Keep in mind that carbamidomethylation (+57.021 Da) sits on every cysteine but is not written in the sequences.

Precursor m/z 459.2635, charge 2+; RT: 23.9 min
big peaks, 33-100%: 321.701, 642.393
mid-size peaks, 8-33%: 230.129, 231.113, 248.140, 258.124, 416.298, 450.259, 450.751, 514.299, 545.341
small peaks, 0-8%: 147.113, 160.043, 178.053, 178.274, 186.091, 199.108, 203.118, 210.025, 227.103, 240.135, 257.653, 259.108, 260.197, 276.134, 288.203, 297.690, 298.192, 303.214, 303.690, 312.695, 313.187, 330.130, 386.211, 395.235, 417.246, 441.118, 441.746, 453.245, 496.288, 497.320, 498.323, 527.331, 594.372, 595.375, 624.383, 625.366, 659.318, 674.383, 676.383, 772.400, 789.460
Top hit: QFPEIRK, probability 99%
Modifications: none
Calculated monoisotopic mass: 916.5131 Da
Share of listed intensity explained: 72%
Backbone bonds with an ion: 6 of 6
Observed mass: 916.512 Da
Stretches of unproven order: none
Matched peaks: 147.113 (y1), 199.108 (internal-PE-CO), 227.103 (internal-PE), 248.140 (a2), 258.124 (b2-H2O), 259.108 (b2-NH3), 276.134 (b2), 303.214 (y2), 312.695 (y5-H2O^2), 313.187 (y5-NH3^2), 321.701 (y5^2), 386.211 (b6^2), 395.235 (y6^2), 416.298 (y3), 450.259 (precursor-H2O^2), 450.751 (precursor-NH3^2), 496.288 (internal-PEIR), 527.331 (y4-H2O), 545.341 (y4), 624.383 (y5-H2O), 625.366 (y5-NH3), 642.393 (y5), 789.460 (y6)

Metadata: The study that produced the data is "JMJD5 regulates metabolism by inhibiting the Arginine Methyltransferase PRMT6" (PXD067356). Species listed for the study: Homo sapiens and Mus musculus. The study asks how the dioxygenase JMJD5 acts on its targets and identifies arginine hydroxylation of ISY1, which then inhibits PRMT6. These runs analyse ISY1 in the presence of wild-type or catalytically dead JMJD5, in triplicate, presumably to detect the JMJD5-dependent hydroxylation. Digestion enzyme: trypsin. Spectra from Orbitrap Fusion Lumos, fragmentation method HCD.